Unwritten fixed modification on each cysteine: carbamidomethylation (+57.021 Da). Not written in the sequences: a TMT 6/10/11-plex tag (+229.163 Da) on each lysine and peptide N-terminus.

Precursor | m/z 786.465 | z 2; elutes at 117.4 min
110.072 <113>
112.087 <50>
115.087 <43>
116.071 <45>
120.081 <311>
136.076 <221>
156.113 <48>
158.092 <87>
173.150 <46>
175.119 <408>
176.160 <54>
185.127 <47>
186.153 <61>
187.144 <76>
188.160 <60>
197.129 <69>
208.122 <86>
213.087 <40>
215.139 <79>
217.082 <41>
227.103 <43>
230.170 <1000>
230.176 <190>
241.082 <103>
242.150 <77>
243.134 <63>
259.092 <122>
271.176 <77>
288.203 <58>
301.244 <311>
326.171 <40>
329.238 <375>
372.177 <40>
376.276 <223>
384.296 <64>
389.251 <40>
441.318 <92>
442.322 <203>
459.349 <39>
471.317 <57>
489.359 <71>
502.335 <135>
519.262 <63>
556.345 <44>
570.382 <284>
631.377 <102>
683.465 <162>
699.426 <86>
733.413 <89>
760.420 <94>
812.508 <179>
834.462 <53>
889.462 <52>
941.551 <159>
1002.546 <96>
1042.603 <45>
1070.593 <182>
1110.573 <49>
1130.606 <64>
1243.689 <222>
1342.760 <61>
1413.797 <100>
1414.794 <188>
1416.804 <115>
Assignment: VLQLEEELTLR - 99%
Chemical formula: C67[13C]4H123N16[15N]O22
Monoisotopic mass: 1570.9133 Da
Explained intensity: 63%
Backbone bonds with an ion: 10 of 10
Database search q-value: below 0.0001
Organism: Homo sapiens
Order taken from the database: none
Peaks accounted for: cleaved tag (230.170), y1 (175.119), b1 (329.238), a1 (301.244), b3 (570.382), y10 (1243.689), b2 (442.322), b7 (1070.593), b5 (812.508), b4 (683.465), b6 (941.551), y4 (502.335), internal-EE (259.092), internal-EE-H2O (241.082), y5 (631.377), y8 (1002.546), y6 (760.420), y1-NH3 (158.092), internal-LT (215.139), y2-NH3 (271.176), internal-LQ (242.150), internal-LT-CO (187.144), internal-LT-H2O (197.129), y9 (1130.606), internal-LE (243.134), y2 (288.203), y7 (889.462), imm. R-NH3 (112.087), a7 (1042.603), y3 (389.251), internal-LEE (372.177)

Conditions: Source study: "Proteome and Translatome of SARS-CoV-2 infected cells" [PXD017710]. The sample comes from Homo sapiens. Experimental condition: run type: fraction series; material: cells; fraction: 3. Digestion protease: trypsin. The instrument was Q Exactive HF, and the fragmentation method was HCD.